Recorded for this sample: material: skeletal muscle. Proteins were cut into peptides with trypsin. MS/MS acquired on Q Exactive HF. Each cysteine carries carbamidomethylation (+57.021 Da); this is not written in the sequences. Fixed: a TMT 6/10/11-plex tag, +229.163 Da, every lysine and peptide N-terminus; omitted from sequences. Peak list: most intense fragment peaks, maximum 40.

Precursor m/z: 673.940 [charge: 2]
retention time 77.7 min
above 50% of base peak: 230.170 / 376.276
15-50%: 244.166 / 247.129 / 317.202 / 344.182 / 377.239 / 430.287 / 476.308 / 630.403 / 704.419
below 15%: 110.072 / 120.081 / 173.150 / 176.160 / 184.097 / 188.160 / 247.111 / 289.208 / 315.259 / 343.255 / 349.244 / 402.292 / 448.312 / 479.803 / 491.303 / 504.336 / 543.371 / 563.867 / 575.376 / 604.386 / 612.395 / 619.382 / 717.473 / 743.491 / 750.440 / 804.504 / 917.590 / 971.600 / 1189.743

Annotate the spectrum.
y1 +K at 376.276, y2 +D at 491.303, y3 +L at 604.386, y4 +L at 717.473, y5 +S at 804.504, y6 +I at 917.590, b1 +S at 317.202, b2 +I at 430.287, b3 +I at 543.371, b4 +S at 630.403, b5 +L at 743.491, b7 +LD at 971.600, b4-H2O at 612.395, a1 at 289.208, a2 at 402.292, intact tag at 230.170

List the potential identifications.
SIISLLDK, probability 0.98